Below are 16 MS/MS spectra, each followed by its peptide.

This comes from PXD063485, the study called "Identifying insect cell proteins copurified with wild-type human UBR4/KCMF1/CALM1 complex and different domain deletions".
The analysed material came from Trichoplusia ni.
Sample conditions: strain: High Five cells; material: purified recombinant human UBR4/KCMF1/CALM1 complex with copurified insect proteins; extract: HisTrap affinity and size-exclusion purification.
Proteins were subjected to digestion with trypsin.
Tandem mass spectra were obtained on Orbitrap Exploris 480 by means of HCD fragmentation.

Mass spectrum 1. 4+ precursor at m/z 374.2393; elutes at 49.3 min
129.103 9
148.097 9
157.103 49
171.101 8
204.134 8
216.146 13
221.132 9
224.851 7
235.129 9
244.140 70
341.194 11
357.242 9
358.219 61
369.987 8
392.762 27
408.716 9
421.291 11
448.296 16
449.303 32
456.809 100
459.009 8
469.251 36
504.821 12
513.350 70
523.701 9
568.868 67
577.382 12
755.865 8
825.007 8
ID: RSPQLAVRLLRGK (0.99)
Theoretical neutral mass: 1492.9314 Da
Backbone bonds with an ion: 6 of 12
Precursor neutral mass: 1492.928 Da
Assigned peaks: [(456.809, "y8++"), (513.350, "y9++"), (244.140, "b2"), (568.868, "y10-NH3++"), (469.251, "b4"), (448.296, "y8-NH3++"), (216.146, "a2"), (577.382, "y10++"), (421.291, "y7++"), (341.194, "b3"), (129.103, "y1-H2O"), (235.129, "b4++"), (204.134, "y2"), (171.101, "b3++"), (369.987, "precursor-NH3++++")]

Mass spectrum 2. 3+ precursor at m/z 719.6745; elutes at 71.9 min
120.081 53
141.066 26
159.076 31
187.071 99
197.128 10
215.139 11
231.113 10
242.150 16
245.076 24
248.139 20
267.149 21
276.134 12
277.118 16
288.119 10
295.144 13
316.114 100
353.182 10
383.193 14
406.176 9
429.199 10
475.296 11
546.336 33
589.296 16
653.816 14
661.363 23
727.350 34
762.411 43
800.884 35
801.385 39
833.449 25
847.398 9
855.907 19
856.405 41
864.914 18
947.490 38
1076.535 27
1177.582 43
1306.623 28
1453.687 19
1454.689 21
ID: ADEIQFFETENATDATRAK (0.99)
Theoretical neutral mass: 2156.0022 Da
Backbone bonds with an ion: 14 of 18
Precursor neutral mass: 2156.002 Da
Assigned peaks: [(316.114, "b3"), (187.071, "b2"), (120.081, "F immonium"), (1177.582, "y11"), (762.411, "y7"), (856.405, "y15-NH3++"), (801.385, "y14++ iso1"), (947.490, "y9"), (800.884, "y14++"), (727.350, "y13++"), (546.336, "y5"), (159.076, "a2"), (1306.623, "y12"), (1076.535, "y10"), (833.449, "y8"), (245.076, "internal DE"), (661.363, "y6"), (267.149, "internal FF-CO"), (1454.689, "y13 iso1"), (248.139, "internal QF-CO"), (1453.687, "y13"), (855.907, "y15-H2O++"), (864.914, "y15++"), (242.150, "internal IQ"), (277.118, "internal FE"), (589.296, "y11++"), (653.816, "y12++"), (295.144, "internal FF"), (276.134, "internal QF"), (475.296, "y4"), (429.199, "b4"), (288.119, "a3")]

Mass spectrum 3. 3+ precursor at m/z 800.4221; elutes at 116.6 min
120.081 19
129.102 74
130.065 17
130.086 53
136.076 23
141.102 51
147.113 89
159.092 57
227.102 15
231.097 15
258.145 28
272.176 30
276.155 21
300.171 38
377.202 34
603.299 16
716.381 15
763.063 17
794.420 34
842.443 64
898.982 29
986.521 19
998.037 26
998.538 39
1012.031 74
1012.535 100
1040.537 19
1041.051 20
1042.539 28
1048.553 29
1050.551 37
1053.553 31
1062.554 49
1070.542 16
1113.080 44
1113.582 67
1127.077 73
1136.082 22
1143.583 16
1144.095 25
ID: LWEIGRIIGGMWRDLPETEK (0.90)
Theoretical neutral mass: 2398.2467 Da
Backbone bonds with an ion: 7 of 19
Precursor neutral mass: 2398.244 Da
Assigned peaks: [(1012.535, "b17++ iso1"), (147.113, "y1"), (129.102, "y1-H2O"), (1012.031, "b17++"), (1127.077, "b19++"), (842.443, "b14++"), (159.092, "W immonium"), (130.086, "y1-NH3"), (1062.554, "b18++"), (300.171, "b2"), (1050.551, "y18++"), (377.202, "y3"), (794.420, "precursor-H2O+++"), (1053.553, "b18-H2O++"), (272.176, "a2"), (898.982, "b15++"), (258.145, "y2-H2O"), (276.155, "y2"), (1143.583, "y19++"), (603.299, "y5"), (716.381, "y6"), (231.097, "internal ET"), (227.102, "internal PE")]

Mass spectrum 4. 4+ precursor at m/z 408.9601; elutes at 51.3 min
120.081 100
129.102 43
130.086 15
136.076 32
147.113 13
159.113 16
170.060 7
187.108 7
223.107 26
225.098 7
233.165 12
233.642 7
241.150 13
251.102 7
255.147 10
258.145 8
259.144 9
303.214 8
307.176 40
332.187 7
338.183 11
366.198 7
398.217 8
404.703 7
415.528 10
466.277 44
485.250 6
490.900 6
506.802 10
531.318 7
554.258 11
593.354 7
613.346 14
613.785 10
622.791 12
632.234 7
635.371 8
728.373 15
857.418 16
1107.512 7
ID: KFLHSYEDFYRK (0.99)
Theoretical neutral mass: 1631.8096 Da
Backbone bonds with an ion: 8 of 11
Precursor neutral mass: 1631.811 Da
Assigned peaks: [(120.081, "F immonium"), (466.277, "y3"), (129.102, "y1-H2O"), (307.176, "b5++"), (136.076, "Y immonium"), (223.107, "internal SY-CO"), (857.418, "y6"), (728.373, "y5"), (130.086, "y1-NH3"), (613.346, "b5"), (147.113, "y1"), (622.791, "y9++"), (554.258, "y8++"), (338.183, "internal LHS"), (255.147, "b4-NH3++"), (613.785, "y9-H2O++"), (415.528, "y9+++"), (259.144, "b2-NH3"), (398.217, "internal FLH"), (303.214, "y2"), (404.703, "precursor-NH3++++"), (225.098, "internal HS"), (251.102, "internal SY"), (1107.512, "y8"), (233.642, "y3++"), (485.250, "internal FLHS")]

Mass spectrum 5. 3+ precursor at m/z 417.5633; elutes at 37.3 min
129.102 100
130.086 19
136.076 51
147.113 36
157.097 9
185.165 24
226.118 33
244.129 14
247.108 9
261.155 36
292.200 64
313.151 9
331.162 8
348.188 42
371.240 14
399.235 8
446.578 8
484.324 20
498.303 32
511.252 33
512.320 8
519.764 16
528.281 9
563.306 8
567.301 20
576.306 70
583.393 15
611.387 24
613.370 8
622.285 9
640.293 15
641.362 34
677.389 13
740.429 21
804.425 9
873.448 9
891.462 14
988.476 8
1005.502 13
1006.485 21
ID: VLREIEYSNK (0.99)
Theoretical neutral mass: 1249.6667 Da
Backbone bonds with an ion: 8 of 9
Precursor neutral mass: 1249.668 Da
Assigned peaks: [(129.102, "y1-H2O"), (576.306, "y9++"), (136.076, "Y immonium"), (348.188, "y3"), (261.155, "y2"), (147.113, "y1"), (511.252, "y4"), (498.303, "b4"), (185.165, "a2"), (611.387, "b5"), (740.429, "b6"), (567.301, "y9-H2O++"), (130.086, "y1-NH3"), (519.764, "y8++"), (583.393, "a5"), (640.293, "y5"), (244.129, "y2-NH3"), (622.285, "y5-H2O"), (512.320, "internal LREI"), (331.162, "y3-NH3"), (399.235, "internal LRE")]

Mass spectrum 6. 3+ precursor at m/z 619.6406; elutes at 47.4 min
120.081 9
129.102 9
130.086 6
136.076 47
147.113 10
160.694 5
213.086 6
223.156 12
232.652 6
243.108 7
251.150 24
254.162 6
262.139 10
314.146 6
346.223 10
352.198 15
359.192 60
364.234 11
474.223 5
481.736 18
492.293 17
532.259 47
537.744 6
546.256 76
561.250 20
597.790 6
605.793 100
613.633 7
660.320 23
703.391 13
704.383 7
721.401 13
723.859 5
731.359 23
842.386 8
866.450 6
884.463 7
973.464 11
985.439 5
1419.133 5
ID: HILQQTYNQAVSDPDK (0.99)
Theoretical neutral mass: 1855.9064 Da
Backbone bonds with an ion: 12 of 15
Precursor neutral mass: 1855.900 Da
Assigned peaks: [(359.192, "y3"), (136.076, "Y immonium"), (251.150, "b2"), (660.320, "y6"), (731.359, "y7"), (561.250, "y5"), (492.293, "b4"), (352.198, "b6-H2O++"), (721.401, "b6"), (703.391, "b6-H2O"), (223.156, "a2"), (973.464, "y9"), (364.234, "b3"), (262.139, "y2"), (346.223, "b3-H2O"), (147.113, "y1"), (129.102, "y1-H2O"), (842.386, "y8-NH3"), (613.633, "precursor-H2O+++"), (243.108, "internal NQ"), (884.463, "b7"), (866.450, "b7-H2O"), (314.146, "internal NQA"), (213.086, "internal DP"), (130.086, "y1-NH3"), (474.223, "y4")]

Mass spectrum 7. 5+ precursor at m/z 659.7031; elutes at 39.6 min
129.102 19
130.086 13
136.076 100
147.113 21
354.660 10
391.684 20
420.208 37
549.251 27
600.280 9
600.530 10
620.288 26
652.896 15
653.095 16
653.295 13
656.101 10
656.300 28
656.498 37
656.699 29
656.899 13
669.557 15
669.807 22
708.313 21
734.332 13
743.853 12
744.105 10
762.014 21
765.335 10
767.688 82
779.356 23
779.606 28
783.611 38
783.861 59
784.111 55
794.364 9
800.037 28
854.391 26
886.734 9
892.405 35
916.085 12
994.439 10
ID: YC[+57.0215]RLDGQTPHEDRNRQIEEYNAEGSEK (0.90)
Theoretical neutral mass: 3293.4756 Da
Backbone bonds with an ion: 9 of 26
Precursor neutral mass: 3293.479 Da
Assigned peaks: [(136.076, "Y immonium"), (767.688, "y19+++"), (420.208, "y4"), (656.498, "precursor-NH3^5 iso1"), (892.405, "b21+++"), (656.699, "precursor-NH3^5 iso2"), (656.300, "precursor-NH3^5"), (800.037, "b19+++"), (549.251, "y5"), (854.391, "b20+++"), (620.288, "y6"), (147.113, "y1"), (708.313, "b5"), (129.102, "y1-H2O"), (656.899, "precursor-NH3^5 iso3"), (734.332, "y7"), (130.086, "y1-NH3"), (916.085, "b22+++"), (765.335, "b6"), (656.101, "precursor-H2O^5"), (354.660, "b5++"), (994.439, "b8")]

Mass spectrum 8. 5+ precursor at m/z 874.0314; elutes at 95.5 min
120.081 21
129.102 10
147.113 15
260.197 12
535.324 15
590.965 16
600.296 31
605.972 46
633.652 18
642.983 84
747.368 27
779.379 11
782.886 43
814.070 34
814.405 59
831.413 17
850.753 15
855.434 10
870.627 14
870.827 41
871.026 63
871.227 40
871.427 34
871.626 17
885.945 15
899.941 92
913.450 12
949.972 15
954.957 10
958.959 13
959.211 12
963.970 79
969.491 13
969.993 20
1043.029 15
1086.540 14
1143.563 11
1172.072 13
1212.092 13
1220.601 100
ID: EQHIRDMQARLDAPHQPGNSFLDRPPSQMSYLDQFLK (0.90)
Theoretical neutral mass: 4365.1171 Da
Backbone bonds with an ion: 15 of 36
Precursor neutral mass: 4365.121 Da
Assigned peaks: [(1220.601, "y21++"), (899.941, "b15++"), (642.983, "b16+++"), (963.970, "b16++"), (871.026, "precursor-NH3^5 iso2"), (814.405, "y21+++ iso1"), (782.886, "b13++"), (870.827, "precursor-NH3^5 iso1"), (871.227, "precursor-NH3^5 iso3"), (814.070, "y21+++"), (600.296, "b15+++"), (747.368, "b12++"), (120.081, "F immonium"), (969.993, "y16++ iso1"), (831.413, "b14++"), (535.324, "y4"), (147.113, "y1"), (1043.029, "y17++"), (870.627, "precursor-NH3^5"), (1086.540, "y18++"), (969.491, "y16++"), (1172.072, "y20++"), (1212.092, "y21-NH3++"), (260.197, "y2"), (779.379, "b6"), (1143.563, "y19++"), (129.102, "y1-H2O"), (954.957, "b16-H2O++"), (855.434, "y14++")]

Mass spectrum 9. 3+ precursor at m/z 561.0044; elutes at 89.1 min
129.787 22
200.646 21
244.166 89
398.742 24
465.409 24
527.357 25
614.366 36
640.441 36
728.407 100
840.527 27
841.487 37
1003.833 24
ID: ALRATTNLAELGLLPK (0.90)
Theoretical neutral mass: 1679.9934 Da
Backbone bonds with an ion: 6 of 15
Precursor neutral mass: 1679.991 Da
Assigned peaks: [(728.407, "b7"), (244.166, "y2"), (841.487, "b8"), (614.366, "b6"), (640.441, "y6"), (840.527, "y8"), (527.357, "y5")]

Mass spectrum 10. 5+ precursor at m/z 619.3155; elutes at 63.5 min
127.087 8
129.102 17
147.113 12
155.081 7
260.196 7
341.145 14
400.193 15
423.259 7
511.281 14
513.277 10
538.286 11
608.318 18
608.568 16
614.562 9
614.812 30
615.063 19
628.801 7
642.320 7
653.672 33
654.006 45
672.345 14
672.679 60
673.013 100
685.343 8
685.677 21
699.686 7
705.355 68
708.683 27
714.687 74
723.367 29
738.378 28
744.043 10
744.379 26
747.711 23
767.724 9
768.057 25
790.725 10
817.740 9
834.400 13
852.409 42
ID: RDQIETNDRQLAC[+57.0215]ARINSVEGQDYLK (0.90)
Theoretical neutral mass: 3091.5105 Da
Backbone bonds with an ion: 13 of 25
Precursor neutral mass: 3091.541 Da
Assigned peaks: [(714.687, "b18+++"), (705.355, "y6-H2O"), (852.409, "y7"), (723.367, "y6"), (738.378, "y13-NH3++"), (747.711, "b19+++"), (685.677, "b17+++"), (129.102, "y1-H2O"), (400.193, "b3"), (834.400, "y7-H2O"), (147.113, "y1"), (538.286, "y4"), (513.277, "b4"), (790.725, "b20+++"), (817.740, "y21+++"), (685.343, "b11++"), (628.801, "b10++"), (642.320, "b5"), (260.196, "y2"), (423.259, "y3")]

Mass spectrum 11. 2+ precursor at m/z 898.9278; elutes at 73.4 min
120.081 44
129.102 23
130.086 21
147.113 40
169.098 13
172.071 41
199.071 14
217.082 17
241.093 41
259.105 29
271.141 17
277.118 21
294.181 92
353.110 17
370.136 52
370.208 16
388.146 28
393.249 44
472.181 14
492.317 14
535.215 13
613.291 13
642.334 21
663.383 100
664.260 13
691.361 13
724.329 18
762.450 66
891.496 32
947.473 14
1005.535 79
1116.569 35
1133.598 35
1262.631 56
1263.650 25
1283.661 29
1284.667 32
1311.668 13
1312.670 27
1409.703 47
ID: NGSEFEQNEVGNVVFK (0.99)
Theoretical neutral mass: 1795.8377 Da
Backbone bonds with an ion: 13 of 15
Precursor neutral mass: 1795.841 Da
Assigned peaks: [(663.383, "y6"), (294.181, "y2"), (1005.535, "y9"), (762.450, "y7"), (1262.631, "y11"), (370.136, "b4-H2O"), (1409.703, "y12"), (393.249, "y3"), (120.081, "F immonium"), (172.071, "b2"), (241.093, "b3-H2O"), (147.113, "y1"), (1133.598, "y10"), (1116.569, "y10-NH3"), (891.496, "y8"), (259.105, "b3"), (388.146, "b4"), (129.102, "y1-H2O"), (130.086, "y1-NH3"), (277.118, "internal EF"), (217.082, "internal SE"), (271.141, "internal VGN"), (370.208, "internal VGNV"), (492.317, "y4"), (199.071, "internal SE-H2O"), (664.260, "b6"), (535.215, "b5")]

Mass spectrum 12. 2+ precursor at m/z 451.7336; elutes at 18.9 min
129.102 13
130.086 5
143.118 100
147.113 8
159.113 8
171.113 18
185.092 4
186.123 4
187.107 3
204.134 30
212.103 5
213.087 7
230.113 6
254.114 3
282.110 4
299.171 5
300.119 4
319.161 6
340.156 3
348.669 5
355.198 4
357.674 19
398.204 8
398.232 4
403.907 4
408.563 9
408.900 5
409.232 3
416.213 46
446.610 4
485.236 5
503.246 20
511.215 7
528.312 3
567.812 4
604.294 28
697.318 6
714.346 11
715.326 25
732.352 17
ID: GIQTSPDGK (0.99)
Theoretical neutral mass: 901.4505 Da
Backbone bonds with an ion: 7 of 8
Precursor neutral mass: 901.453 Da
Assigned peaks: [(143.118, "a2"), (416.213, "y4"), (204.134, "y2"), (604.294, "y6"), (715.326, "y7-NH3"), (503.246, "y5"), (357.674, "y7-H2O++"), (171.113, "b2"), (732.352, "y7"), (129.102, "y1-H2O"), (714.346, "y7-H2O"), (147.113, "y1"), (398.204, "y4-H2O"), (213.087, "internal PD"), (319.161, "y3"), (230.113, "internal QT"), (212.103, "internal QT-H2O"), (299.171, "b3"), (130.086, "y1-NH3"), (485.236, "y5-H2O"), (282.110, "internal SPD-H2O"), (185.092, "internal SP"), (300.119, "internal SPD"), (186.123, "y2-H2O"), (187.107, "y2-NH3")]

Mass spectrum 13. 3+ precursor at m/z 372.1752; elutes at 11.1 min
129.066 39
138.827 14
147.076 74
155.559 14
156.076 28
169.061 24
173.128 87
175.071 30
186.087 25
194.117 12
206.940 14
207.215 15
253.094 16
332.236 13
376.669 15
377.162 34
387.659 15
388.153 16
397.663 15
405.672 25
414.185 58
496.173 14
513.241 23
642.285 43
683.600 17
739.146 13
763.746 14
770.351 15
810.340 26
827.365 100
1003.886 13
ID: SSIGQENHDK (0.99)
Theoretical neutral mass: 1113.5051 Da
Backbone bonds with an ion: 4 of 9
Precursor neutral mass: 1113.504 Da
Assigned peaks: [(827.365, "y7"), (147.076, "a2"), (414.185, "y7++"), (642.285, "y5"), (377.162, "y6-NH3++"), (175.071, "b2"), (810.340, "y7-NH3"), (405.672, "y7-NH3++"), (186.087, "internal GQ"), (513.241, "y4"), (253.094, "internal HD"), (376.669, "y6-H2O++")]

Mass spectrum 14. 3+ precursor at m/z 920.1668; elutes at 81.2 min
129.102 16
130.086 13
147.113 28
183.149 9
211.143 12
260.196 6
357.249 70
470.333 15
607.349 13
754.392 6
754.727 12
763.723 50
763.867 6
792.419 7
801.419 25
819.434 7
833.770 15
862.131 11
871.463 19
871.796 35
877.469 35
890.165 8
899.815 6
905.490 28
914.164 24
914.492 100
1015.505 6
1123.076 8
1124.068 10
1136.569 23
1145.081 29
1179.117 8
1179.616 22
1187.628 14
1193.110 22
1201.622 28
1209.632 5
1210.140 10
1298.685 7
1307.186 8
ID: AIRFQSTPRRELPC[+57.0215]YGNLELPLK (0.90)
Theoretical neutral mass: 2757.4748 Da
Backbone bonds with an ion: 6 of 22
Precursor neutral mass: 2757.479 Da
Assigned peaks: [(914.492, "precursor-NH3+++"), (357.249, "y3"), (1145.081, "b19++"), (147.113, "y1"), (1201.622, "b20++"), (914.164, "precursor-H2O+++"), (1136.569, "b19-NH3++"), (1193.110, "b20-NH3++"), (129.102, "y1-H2O"), (470.333, "y4"), (607.349, "b10++"), (130.086, "y1-NH3"), (211.143, "internal LP"), (1210.140, "y20++ iso1"), (183.149, "internal LP-CO"), (260.196, "y2"), (1015.505, "b17-NH3++"), (1209.632, "y20++")]

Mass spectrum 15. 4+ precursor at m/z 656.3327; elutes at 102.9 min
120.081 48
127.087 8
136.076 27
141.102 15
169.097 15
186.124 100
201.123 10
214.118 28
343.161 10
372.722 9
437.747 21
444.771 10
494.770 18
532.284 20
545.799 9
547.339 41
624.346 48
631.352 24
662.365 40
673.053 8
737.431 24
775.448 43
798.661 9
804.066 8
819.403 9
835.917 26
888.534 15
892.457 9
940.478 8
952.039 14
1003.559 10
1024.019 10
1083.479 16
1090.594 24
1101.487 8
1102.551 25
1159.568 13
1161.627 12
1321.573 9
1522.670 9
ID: NVEAYTSRYETFASDIIDLRMK (0.90)
Theoretical neutral mass: 2621.2796 Da
Backbone bonds with an ion: 9 of 21
Precursor neutral mass: 2621.302 Da
Assigned peaks: [(186.124, "a2"), (120.081, "F immonium"), (775.448, "y6"), (547.339, "y4"), (662.365, "y5"), (214.118, "b2"), (136.076, "Y immonium"), (1090.594, "y9"), (888.534, "y7"), (1161.627, "y10"), (1003.559, "y8"), (444.771, "y7++"), (343.161, "b3"), (545.799, "y9++")]

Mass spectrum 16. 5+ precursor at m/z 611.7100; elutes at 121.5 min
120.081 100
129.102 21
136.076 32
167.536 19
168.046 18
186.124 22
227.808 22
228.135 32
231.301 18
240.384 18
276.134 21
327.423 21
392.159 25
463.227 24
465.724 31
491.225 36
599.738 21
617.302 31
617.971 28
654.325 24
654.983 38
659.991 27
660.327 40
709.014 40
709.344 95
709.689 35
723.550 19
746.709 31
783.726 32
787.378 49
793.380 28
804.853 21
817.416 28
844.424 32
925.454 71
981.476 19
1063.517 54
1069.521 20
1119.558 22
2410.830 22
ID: NYNVVVQIFQYLGMRDLAHC[+57.0215]ARVC[+57.0215]K (0.90)
Theoretical neutral mass: 3053.5150 Da
Backbone bonds with an ion: 9 of 24
Precursor neutral mass: 3053.514 Da
Assigned peaks: [(120.081, "F immonium"), (709.344, "y17+++ iso1"), (925.454, "y15++"), (787.378, "y13++"), (660.327, "y16+++ iso1"), (709.014, "y17+++"), (491.225, "b4"), (136.076, "Y immonium"), (228.135, "internal VQ"), (617.302, "y15+++"), (746.709, "y18+++"), (465.724, "y7++"), (817.416, "b7"), (793.380, "y6"), (659.991, "y16+++"), (392.159, "b3"), (463.227, "a4"), (1119.558, "y18++"), (129.102, "y1-H2O"), (276.134, "internal FQ")]